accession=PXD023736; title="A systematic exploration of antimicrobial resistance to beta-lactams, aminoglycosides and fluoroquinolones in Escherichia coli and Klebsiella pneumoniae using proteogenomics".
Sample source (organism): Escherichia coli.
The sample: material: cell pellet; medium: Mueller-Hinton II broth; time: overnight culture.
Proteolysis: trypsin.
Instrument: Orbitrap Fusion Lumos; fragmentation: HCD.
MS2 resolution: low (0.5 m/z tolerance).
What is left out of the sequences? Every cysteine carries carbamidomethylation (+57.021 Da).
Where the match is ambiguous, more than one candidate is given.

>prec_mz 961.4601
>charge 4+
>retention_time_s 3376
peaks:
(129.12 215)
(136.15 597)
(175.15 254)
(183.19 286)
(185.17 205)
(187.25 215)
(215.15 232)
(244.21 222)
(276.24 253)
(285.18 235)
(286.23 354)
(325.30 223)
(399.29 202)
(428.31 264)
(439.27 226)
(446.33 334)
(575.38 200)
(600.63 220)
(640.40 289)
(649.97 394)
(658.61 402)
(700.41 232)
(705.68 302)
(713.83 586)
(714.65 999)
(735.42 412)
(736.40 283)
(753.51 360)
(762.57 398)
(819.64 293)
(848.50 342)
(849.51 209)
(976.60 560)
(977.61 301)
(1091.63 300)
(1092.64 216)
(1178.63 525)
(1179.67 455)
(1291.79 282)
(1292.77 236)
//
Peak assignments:
136.15,immonium Y
175.15,y1
276.24,y2
285.18,b2
428.31,y4-H2O
446.33,y4
575.38,y5
649.97,b10(2+)
700.41,b5
713.83,b11(2+)
735.42,y6
762.57,b12(2+)
848.50,y7
849.51,y7 isotope
976.60,y9
977.61,y9 isotope
1091.63,y10
1092.64,y10 isotope
1178.63,y11
1179.67,y11 isotope
1291.79,y12
1292.77,y12 isotope
Potential peptides:
1. M[+15.9949]HWQTHTVFNQPIPLNNSNLYLSDGALCEAVTR: very likely
Calculated mass: 3841.8305 Da
Intensity explained: 58%
Bonds covered: 15 of 32
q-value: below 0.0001
Source protein: Putative acyl-CoA dehydrogenase AidB (aidB, P33224)
Neutral mass: 3841.811 Da
Residues the ladder does not order: M1-H2, W3-T5, H6-N10, I13-Y21, G25-A26, A30-V31